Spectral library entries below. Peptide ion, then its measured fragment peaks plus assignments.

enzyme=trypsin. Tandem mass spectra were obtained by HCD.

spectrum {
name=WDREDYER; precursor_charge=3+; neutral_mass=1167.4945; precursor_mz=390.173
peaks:
84.045 : 6 = Imm-E-H2O
84.082 : 5
86.097 : 17
88.040 : 5 = Imm-D
102.056 : 8 = Imm-E
104.053 : 14
110.072 : 4
112.087 : 6 = Imm-R-NH3
115.054 : 2
115.087 : 2
116.071 : 4
120.081 : 2
129.103 : 6
130.065 : 6
130.087 : 4
132.081 : 21
136.076 : 18 = Imm-Y
142.065 : 3
144.081 : 3
147.113 : 9
158.093 : 4 = y1-NH3
159.092 : 28 = Imm-W
160.076 : 3
170.060 : 100
173.129 : 2
175.119 : 25 = y1
189.070 : 2
197.129 : 2
217.134 : 6
245.129 : 4
248.161 : 5
251.101 : 2
255.109 : 5
269.125 : 2
271.622 : 2
286.151 : 3 = y2-H2O
291.167 : 2
294.182 : 4
304.161 : 7 = y2
334.677 : 3
343.132 : 2 = b5-NH3++
359.194 : 2
384.497 : 4 = precursor-NH3+++
401.178 : 3 = internal DRE
414.245 : 2
425.690 : 3 = y6-NH3++
434.202 : 19 = y6++
467.225 : 13 = y3
476.274 : 2
482.710 : 5 = y7-H2O++
483.206 : 6 = y7-NH3++
491.715 : 50 = y7++
501.305 : 2
516.206 : 10 = internal DRED
519.219 : 6
531.293 : 2
582.252 : 4 = y4
646.377 : 6
667.307 : 2
679.267 : 3
693.285 : 3 = y5-H2O
711.294 : 6 = y5
780.320 : 2
808.315 : 3
}
Confidence in the match: 0.99

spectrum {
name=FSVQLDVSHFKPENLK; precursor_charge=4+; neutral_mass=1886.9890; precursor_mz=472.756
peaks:
130.066 : 16
130.087 : 26 = y1-NH3
136.076 : 33
147.113 : 45 = y1
158.100 : 39
159.093 : 21
159.113 : 67
162.092 : 14
171.150 : 16
187.108 : 24
187.144 : 13
193.098 : 24
197.129 : 26
199.108 : 12
199.181 : 27
200.140 : 12
201.124 : 15
203.122 : 83
207.113 : 34 = a2
214.155 : 13
219.149 : 26
225.098 : 17
225.124 : 15
227.103 : 18
227.176 : 12
228.134 : 21
231.116 : 22
235.107 : 24 = b2
242.150 : 35
260.197 : 15 = y2
262.140 : 35
284.172 : 26
342.127 : 17
355.234 : 29
371.196 : 13
373.173 : 14
415.211 : 19
488.235 : 100
506.783 : 16 = y8++
507.278 : 12
513.278 : 19
528.298 : 19
537.289 : 21
550.298 : 18 = y9++
550.798 : 19 = y9++ isotope
589.295 : 15
599.838 : 14 = y10++
600.336 : 66 = y5
657.350 : 30 = y11++
665.369 : 15
665.870 : 23
698.422 : 17
713.888 : 29 = y12++
715.363 : 18
725.396 : 14
728.440 : 16 = y6
729.427 : 12
769.408 : 25 = y13-NH3++
777.916 : 12 = y13++
800.435 : 13
809.432 : 12
875.497 : 21 = y7
941.491 : 32
1088.569 : 15
}
Confidence in the match: 0.99

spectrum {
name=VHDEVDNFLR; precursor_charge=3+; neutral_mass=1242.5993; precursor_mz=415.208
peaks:
86.097 : 100 = Imm-L/I
87.056 : 21 = Imm-N
88.040 : 40 = Imm-D
102.056 : 7 = Imm-E
104.053 : 45
110.072 : 28 = Imm-H
112.088 : 6 = Imm-R-NH3
116.071 : 6
120.081 : 80 = Imm-F
129.103 : 16
130.066 : 7
130.087 : 11
136.076 : 50
147.113 : 22
156.113 : 6
158.093 : 26 = y1-NH3
166.061 : 17
175.119 : 74 = y1
183.149 : 10
186.088 : 14
209.140 : 7 = a2
211.144 : 7
220.108 : 15
227.108 : 6
230.078 : 7 = internal DN
237.135 : 49 = b2
249.160 : 18
253.093 : 18 = internal HD
258.134 : 8
258.633 : 12
267.637 : 21
271.176 : 13 = y2-NH3
276.643 : 9
288.203 : 58 = y2
289.211 : 6
292.129 : 9
294.182 : 10
299.171 : 7
332.124 : 7
340.188 : 10
349.726 : 21
352.162 : 35 = b3
382.136 : 10 = internal HDE
410.131 : 18
425.223 : 7
435.271 : 31 = y3
439.255 : 11
453.210 : 13 = a4
481.205 : 63 = b4
488.310 : 7
529.346 : 23
532.288 : 20 = y4-NH3
536.255 : 10
549.315 : 28 = y4
553.279 : 7
580.273 : 13 = b5
601.393 : 8
629.304 : 11
642.430 : 10
647.315 : 33 = y5-NH3
664.343 : 14 = y5
695.299 : 8 = b6
698.444 : 23
716.344 : 12
}
Confidence in the match: 0.99